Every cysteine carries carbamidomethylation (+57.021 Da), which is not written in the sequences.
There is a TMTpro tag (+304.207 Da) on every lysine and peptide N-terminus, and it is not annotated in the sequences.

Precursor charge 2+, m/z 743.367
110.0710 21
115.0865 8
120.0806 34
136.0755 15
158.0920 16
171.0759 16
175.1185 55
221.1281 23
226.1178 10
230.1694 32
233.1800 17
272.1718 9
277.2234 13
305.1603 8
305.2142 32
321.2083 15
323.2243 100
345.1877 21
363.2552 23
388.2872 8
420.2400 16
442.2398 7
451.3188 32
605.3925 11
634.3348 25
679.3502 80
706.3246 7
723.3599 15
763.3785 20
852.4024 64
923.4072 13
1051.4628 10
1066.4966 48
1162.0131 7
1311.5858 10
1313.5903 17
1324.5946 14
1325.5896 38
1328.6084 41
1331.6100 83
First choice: DVDECQLFR [99%]
Mods: only the fixed ones | Monoisotopic mass: 1484.7254 Da | Intensity explained: 34% | Backbone bonds with an ion: 6 of 8 | Protein: Latent-transforming growth factor beta-binding protein 4 (LTBP4, Q8N2S1) | Species: Homo sapiens | Measured neutral mass: 1484.719 Da
Peak labels: F immonium at 120.0806, y1-NH3 at 158.0920, y1 at 175.1185, y2-NH3 at 305.1603, tag ion at 305.2142, b1 at 420.2400, b3 at 634.3348, y5 at 723.3599, b4 at 763.3785, y6 at 852.4024, b5 at 923.4072, b6 at 1051.4628, y8 at 1066.4966

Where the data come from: The biological material was derived from Homo sapiens. Proteins were digested with trypsin. Spectra were recorded on Orbitrap Exploris 480 using HCD fragmentation.